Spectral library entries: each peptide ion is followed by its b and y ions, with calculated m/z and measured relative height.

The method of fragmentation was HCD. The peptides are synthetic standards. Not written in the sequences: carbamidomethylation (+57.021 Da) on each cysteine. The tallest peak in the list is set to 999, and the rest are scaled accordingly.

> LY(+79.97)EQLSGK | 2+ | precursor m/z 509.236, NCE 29
147.113	350	y1
204.134	290	y2
291.166	509	y3
357.121	539	b2
404.250	220	y4
486.164	220	b3
532.309	170	y5
614.222	320	b4
661.352	759	y6
727.306	100	b5
871.360	10	b7
904.381	999	y7

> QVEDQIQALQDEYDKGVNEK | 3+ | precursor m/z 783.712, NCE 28
147.113	135	y1
228.134	297	b2
276.155	81	y2
337.695	108	y6 2+
357.177	189	b3
390.198	216	y3
472.204	216	b4
476.740	54	y8 2+
541.262	135	y9 2+
546.288	243	y5
598.775	135	y10 2+
600.262	81	b5
662.804	270	y11 2+
674.383	216	y6
713.346	54	b6
719.346	459	y12 2+
754.865	810	y13 2+
789.410	162	y7
818.894	999	y14 2+
875.436	756	y15 2+
912.442	54	b8
930.934	216	b16 2+
939.466	243	y16 2+
952.473	162	y8
996.979	324	y17 2+
1061.500	621	y18 2+
1081.516	108	y9
1111.035	54	y19 2+
1196.543	216	y10
1324.602	162	y11
1437.686	81	y12
1508.723	81	y13

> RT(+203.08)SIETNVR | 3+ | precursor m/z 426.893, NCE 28
175.119	949	y1
274.187	110	y2
388.230	70	y3
489.278	999	y4
618.321	959	y5
731.405	90	y6
818.437	310	y7

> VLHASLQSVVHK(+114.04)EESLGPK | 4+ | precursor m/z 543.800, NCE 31
147.113	100	y1
213.160	50	b2
244.166	60	y2
254.648	10	b5 2+
301.187	90	y3
311.190	20	b6 2+
350.219	90	b3
375.219	40	b7 2+
414.271	20	y4
418.735	20	b8 2+
421.256	70	b4
446.245	20	y11 3+
501.303	40	y5
508.288	250	b5
569.796	300	y9 2+
608.327	20	y16 3+
619.330	410	y10 2+
621.372	150	b6
630.346	50	y6
654.013	110	y17 3+
668.865	190	y11 2+
712.381	999	y12 2+
749.430	40	b7
759.388	160	y7
776.410	100	y13 2+
836.462	40	b8
876.468	30	y15 2+
911.987	40	y16 2+
1001.526	100	y8
1138.585	50	y9

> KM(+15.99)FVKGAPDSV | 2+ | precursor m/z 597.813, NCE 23
118.086	20	y1
205.118	130	y2
276.138	170	b2
417.198	739	y4
423.206	60	b3
438.244	70	b8 2+
488.235	40	y5
495.758	889	b9 2+
522.274	160	b4
533.766	120	y10 2+
539.273	649	b10 2+
545.257	110	y6
650.369	200	b5
673.352	210	y7
707.391	50	b6
772.420	120	y8
778.428	569	b7
919.488	549	y9
990.508	70	b9
1066.524	999	y10
1077.540	20	b10

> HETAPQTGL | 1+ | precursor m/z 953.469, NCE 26
267.109	90	b2
368.156	80	b3
439.194	569	b4
515.282	999	y5
536.246	40	b5
586.320	200	y6
664.305	170	b6
687.367	140	y7
765.353	200	b7
816.410	40	y8
822.374	110	b8

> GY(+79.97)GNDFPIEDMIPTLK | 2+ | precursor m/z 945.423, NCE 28
147.113	30	y1
260.197	30	y2
301.058	170	b2
358.080	70	b3
361.245	20	y3
458.297	799	y4
472.123	70	b4
571.381	70	y5
578.818	30	y10 2+
587.150	160	b5
652.352	30	y11 2+
702.422	30	y6
734.218	150	b6
817.449	80	y7
946.491	170	y8
1059.575	50	y9
1073.398	20	b9
1156.628	999	y10
1303.697	130	y11
1418.724	50	y12
1432.549	20	b12

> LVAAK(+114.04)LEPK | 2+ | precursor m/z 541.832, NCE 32
147.113	30	y1
213.160	300	b2
244.166	260	y2
284.197	70	b3
364.719	20	y5 2+
373.208	50	y3
400.237	20	y6 2+
435.756	70	y7 2+
486.292	100	y4
597.372	20	b5
728.430	130	y5
799.467	220	y6
839.499	20	b7
870.504	999	y7
969.573	100	y8

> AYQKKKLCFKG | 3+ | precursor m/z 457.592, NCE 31
204.134	999	y2
235.108	530	b2
351.203	245	y3
374.229	204	b6 2+
376.710	245	y6 2+
440.757	285	y7 2+
504.805	775	y8 2+
511.233	632	y4
568.834	571	y9 2+
584.321	224	b9 2+
624.317	673	y5
650.366	612	y10 2+
752.412	693	y6
880.507	652	y7

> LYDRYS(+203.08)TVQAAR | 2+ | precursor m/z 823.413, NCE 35
175.119	649	y1
246.156	50	y2
277.155	60	b2
317.193	50	y3
544.320	60	y5
548.283	160	b4
627.826	999	y9 2+
685.339	140	y10 2+
935.479	160	y7
1098.543	320	y8
1471.706	150	b11